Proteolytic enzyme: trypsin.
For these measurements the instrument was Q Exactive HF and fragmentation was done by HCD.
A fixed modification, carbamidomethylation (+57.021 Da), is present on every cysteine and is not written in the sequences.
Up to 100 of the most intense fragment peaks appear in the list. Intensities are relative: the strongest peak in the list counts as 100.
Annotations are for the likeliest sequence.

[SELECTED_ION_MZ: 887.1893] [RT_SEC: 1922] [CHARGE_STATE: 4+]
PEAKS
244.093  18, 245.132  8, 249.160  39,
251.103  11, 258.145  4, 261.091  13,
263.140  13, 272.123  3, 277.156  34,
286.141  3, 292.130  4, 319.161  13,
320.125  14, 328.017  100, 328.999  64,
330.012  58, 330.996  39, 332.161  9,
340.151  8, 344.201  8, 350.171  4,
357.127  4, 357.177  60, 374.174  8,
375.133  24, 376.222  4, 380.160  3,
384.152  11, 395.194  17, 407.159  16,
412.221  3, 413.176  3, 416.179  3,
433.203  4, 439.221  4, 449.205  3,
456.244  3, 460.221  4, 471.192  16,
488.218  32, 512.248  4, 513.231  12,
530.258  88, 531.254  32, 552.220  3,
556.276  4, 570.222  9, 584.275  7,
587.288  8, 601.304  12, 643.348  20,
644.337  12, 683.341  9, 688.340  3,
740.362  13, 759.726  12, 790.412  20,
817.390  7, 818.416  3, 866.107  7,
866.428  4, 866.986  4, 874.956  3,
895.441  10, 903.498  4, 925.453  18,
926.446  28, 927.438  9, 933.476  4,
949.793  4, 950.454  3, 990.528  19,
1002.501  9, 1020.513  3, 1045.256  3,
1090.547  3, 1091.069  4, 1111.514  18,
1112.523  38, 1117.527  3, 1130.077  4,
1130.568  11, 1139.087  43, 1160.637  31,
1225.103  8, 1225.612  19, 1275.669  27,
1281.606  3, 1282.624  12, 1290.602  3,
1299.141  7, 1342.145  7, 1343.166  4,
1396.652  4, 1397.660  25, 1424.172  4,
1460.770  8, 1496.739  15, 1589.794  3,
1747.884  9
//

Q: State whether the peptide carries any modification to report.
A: Yes, record deamidation on N21.

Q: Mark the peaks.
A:
319.161	y3
433.203	y4
530.258	y5
643.348	y6
790.412	y7
903.498	y8
990.528	y9
1160.637	y11
1275.669	y12
1460.770	y14
1589.794	y15
1090.547	y20^2
1139.087	y21^2
759.726	y21^3
1225.103	y23^2
866.107	y24^3
1342.145	y25^2
357.177	b3
488.218	b4
601.304	b5
950.454	b8
416.179	y4-NH3
512.248	y5-H2O
513.231	y5-NH3
1130.077	y21-H2O^2
1130.568	y21-NH3^2
340.151	b3-NH3
471.192	b4-NH3
584.275	b5-NH3
683.341	b6-NH3
460.221	a4
258.145	internal-GLS
286.141	internal-N(+0.98)GL
292.130	internal-SFG
320.125	internal-FGD
332.161	internal-VYS-H2O
344.201	internal-MIV
350.171	internal-VYS
374.174	internal-EMI
375.133	internal-NEM
376.222	internal-IVY
384.152	internal-PNGD
407.159	internal-SFGD
413.176	internal-PSNN
688.340	internal-PSNNFK
1225.612	y23^2 M+1

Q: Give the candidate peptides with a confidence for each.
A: LNEMIVYSFGDPSNNFKEGKN(+0.98)GLSIFLPNGDK
Posterior probability: 98%

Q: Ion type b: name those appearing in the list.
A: b3, b4, b5 and b8.